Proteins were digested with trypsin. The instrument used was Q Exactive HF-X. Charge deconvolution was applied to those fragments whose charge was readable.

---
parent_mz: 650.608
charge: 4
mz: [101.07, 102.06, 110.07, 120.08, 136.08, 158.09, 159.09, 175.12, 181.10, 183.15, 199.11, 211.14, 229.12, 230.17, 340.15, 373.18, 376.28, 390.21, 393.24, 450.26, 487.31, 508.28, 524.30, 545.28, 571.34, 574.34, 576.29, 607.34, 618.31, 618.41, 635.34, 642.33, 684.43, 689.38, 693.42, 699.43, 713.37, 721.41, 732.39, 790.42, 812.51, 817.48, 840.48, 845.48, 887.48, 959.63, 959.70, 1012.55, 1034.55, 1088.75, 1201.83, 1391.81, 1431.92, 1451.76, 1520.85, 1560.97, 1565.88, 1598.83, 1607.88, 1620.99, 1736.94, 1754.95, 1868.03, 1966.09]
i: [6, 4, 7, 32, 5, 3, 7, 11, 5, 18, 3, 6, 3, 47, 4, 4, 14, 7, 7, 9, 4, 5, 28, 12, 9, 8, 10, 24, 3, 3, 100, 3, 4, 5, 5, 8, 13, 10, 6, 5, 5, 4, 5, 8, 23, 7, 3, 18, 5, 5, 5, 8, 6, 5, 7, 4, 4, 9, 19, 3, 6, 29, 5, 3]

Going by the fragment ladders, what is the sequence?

In neutral form, the 4+ precursor at m/z 650.608 has a mass of 2598.403 Da.

Reading the y ions from the C-terminus, with water plus a proton (19.018) as the start:
y1 175.12: +156.10 = R
y? 390.21: +215.09 = a gap that may be N + T, or Q + S (this step gives no order)
y? 576.29: +186.08 = W
y? 689.38: +113.09 = L/I
y? 790.42: +101.04 = T
y? 887.48: +97.06 = P
y? 1034.55: +147.07 = F
y? 1391.81: +357.26 = K(+229.16)
y? 1520.85: +129.04 = E
y? 1607.88: +87.03 = S
y? 1754.95: +147.07 = F
y? 1868.03: +113.08 = L/I
Final y -> MH+: 731.38 = an open gap

b series | from N-terminus | start H+ (1.007):
b1 393.24: +392.23 = Y with the terminal +229.16
b2 450.26: +57.02 = G
b4 635.34: +185.08 = a gap that may be A + N, or G + Q (this step gives no order)
b5 732.39: +97.05 = P
b6 845.48: +113.09 = L/I
b? 1565.88: +720.40 = an open gap

What the steps support is [TMT6plex]-YG[185.08 Da]PLFSEK[TMT6plex]FPTLW[215.09 Da]R; they leave the rest open. Mass does not tell L from I, so L stands for either.

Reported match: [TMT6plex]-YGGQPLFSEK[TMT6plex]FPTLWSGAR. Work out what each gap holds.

Gap 185.08 -> GQ (185.080)
Gap 215.09 -> SGA (215.091)
Peptide mass: 2598.400 Da (calculated).

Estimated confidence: 99%
Assigned peaks: 635.34: b4, 230.17: whole tag, 120.08: imm. F, 1754.95: y13, 607.34: a4, 887.48: y8, 1607.88: y12, 183.15: PL-CO internal, 175.12: y1, 721.41: FSEK[TMT6plex] internal, 576.29: y5, 450.26: b2, 574.34: SEK[TMT6plex] internal, 845.48: b6, 1391.81: y10, 159.09: imm. W, 393.24: b1, 390.21: y4, 1520.85: y11, 732.39: b5, 211.14: PL internal, 1736.94: y13-H2O, 101.07: imm. Q, 790.42: y7, 689.38: y6, 1868.03: y14, 1034.55: y9, 181.10: PT-H2O internal, 136.08: imm. Y, 487.31: EK[TMT6plex] internal, 817.48: a6, 1565.88: b10, 102.06: imm. E, 373.18: y4-NH3, 642.33: PTLWSG internal, 199.11: PT internal, 618.31: b4-NH3, 158.09: y1-NH3